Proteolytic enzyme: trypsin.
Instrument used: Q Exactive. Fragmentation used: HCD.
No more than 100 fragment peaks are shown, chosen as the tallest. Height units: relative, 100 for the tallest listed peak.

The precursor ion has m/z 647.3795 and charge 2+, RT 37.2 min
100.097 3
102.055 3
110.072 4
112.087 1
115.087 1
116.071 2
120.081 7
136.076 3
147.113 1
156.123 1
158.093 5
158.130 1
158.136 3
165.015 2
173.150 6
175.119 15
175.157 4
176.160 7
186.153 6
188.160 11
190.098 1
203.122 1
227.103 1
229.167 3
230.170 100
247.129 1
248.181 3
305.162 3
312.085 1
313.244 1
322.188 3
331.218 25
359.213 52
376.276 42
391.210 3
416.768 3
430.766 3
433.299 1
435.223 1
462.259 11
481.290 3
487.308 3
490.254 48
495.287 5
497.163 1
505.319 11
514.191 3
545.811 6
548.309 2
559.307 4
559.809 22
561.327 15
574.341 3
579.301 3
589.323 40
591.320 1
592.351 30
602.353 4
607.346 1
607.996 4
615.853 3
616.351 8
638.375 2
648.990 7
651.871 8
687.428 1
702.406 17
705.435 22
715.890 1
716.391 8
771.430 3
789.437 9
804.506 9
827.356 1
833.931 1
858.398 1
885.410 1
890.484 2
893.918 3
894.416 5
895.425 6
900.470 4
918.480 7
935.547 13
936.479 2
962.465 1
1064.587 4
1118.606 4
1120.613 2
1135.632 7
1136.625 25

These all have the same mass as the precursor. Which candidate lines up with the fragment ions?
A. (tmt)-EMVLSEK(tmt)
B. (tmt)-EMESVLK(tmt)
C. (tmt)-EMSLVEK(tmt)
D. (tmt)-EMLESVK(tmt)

Choice A, (tmt)-EMVLSEK(tmt). A count of matched b and y ions gives 12 for A, 6 for B, 8 for C and 6 for D.

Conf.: firm
Peak labels: 376.276 y1 +K(tmt), 505.319 y2 +E, 592.351 y3 +S, 705.435 y4 +L, 804.506 y5 +V, 935.547 y6 +M, 359.213 b1 +(tmt)-E, 490.254 b2 +M, 589.323 b3 +V, 702.406 b4 +L, 789.437 b5 +S, 918.480 b6 +E, 487.308 y2-H2O, 574.341 y3-H2O, 687.428 y4-H2O, 771.430 b5-H2O, 900.470 b6-H2O, 331.218 a1, 462.259 a2, 561.327 a3, 890.484 a6, 638.375 parent-H2O++, 102.055 imm(E), 230.170 whole tag